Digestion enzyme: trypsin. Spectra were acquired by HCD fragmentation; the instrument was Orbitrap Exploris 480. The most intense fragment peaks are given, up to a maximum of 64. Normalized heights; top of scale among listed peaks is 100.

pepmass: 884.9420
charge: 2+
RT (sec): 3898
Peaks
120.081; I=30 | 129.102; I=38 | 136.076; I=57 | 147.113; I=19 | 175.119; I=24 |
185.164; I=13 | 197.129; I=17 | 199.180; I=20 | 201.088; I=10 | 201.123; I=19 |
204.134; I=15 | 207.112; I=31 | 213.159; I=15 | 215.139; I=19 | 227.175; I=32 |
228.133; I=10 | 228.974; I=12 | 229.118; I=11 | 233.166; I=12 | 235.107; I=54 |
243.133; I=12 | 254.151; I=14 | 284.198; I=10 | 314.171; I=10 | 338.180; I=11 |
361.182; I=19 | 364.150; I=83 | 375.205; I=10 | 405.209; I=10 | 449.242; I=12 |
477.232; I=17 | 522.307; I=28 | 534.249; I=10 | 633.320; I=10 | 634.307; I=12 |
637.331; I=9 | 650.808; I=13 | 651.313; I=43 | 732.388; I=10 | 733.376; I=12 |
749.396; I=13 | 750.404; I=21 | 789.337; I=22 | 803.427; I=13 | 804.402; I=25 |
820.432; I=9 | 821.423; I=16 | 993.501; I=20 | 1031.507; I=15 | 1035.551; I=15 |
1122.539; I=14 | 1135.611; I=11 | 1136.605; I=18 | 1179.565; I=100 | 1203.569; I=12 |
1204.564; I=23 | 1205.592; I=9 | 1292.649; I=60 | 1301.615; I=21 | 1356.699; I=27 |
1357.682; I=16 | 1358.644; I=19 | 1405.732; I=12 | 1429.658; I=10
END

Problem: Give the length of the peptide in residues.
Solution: 15 residues long.

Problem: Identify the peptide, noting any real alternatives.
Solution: YAEIIGENELDAIYR 99%

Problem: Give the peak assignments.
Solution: 175.12 [y1], 338.18 [y2], 522.31 [y4], 637.33 [y5], 993.50 [y8], 1122.54 [y9], 1179.57 [y10], 1292.65 [y11], 1405.73 [y12], 235.11 [b2], 364.15 [b3], 477.23 [b4], 207.11 [a2], 449.24 [a4], 199.18 [int(II-CO)], 201.09 [int(AE)], 201.12 [int(LD-CO)], 215.14 [int(EI-CO)], 227.18 [int(II)], 229.12 [int(LD)], 243.13 [int(EI)], 284.20 [int(IIG)], 314.17 [int(AEI)], 136.08 [Y immonium]